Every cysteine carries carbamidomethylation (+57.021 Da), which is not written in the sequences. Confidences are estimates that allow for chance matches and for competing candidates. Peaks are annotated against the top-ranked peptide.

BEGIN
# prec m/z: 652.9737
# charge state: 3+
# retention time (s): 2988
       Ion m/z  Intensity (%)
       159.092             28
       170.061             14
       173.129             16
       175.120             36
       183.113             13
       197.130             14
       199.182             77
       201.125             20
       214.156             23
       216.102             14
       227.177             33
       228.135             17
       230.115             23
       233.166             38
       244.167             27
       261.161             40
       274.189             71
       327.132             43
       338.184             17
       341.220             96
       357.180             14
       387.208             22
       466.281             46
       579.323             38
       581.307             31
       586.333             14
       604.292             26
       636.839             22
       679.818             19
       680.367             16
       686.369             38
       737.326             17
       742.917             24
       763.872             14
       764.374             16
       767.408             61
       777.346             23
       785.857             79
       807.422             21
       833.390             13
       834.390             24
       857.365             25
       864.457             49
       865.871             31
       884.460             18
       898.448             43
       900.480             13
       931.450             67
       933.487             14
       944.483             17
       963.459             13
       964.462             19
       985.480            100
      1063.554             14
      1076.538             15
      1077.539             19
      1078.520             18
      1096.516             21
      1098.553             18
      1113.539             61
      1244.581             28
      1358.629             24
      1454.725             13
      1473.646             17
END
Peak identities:
175.120  y1 +R
338.184  y2 +Y
466.281  y3 +K
581.307  y4 +D
767.408  y6 +SV
898.448  y7 +M
985.480  y8 +S
1113.539  y9 +Q
1244.581  y10 +M
1358.629  y11 +N
679.818  y11²⁺
1473.646  y12 +D
737.326  y12²⁺
785.857  y13²⁺ +P
865.871  y14²⁺ +C
227.177  b2 +LL
387.208  b3 +C
1096.516  y9-NH3
777.346  y13-NH3²⁺
857.365  y14-NH3²⁺
199.182  a2
327.132  int PDN
Interpretation: LLCPDNMQSMSVDKYR (0.99)
Modifications: only the fixed ones; Chemical formula: C81H133N23O27S3; Error: +4.6 ppm; Share of listed intensity explained: 45%; From protein: Serotransferrin (LOC113916747, A0A6J2CBT6); Protein positions: 249-264; Taxon: Zalophus californianus

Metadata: The sample comes from Zalophus californianus. Proteins were proteolysed with trypsin. Instrument | Orbitrap Fusion Lumos.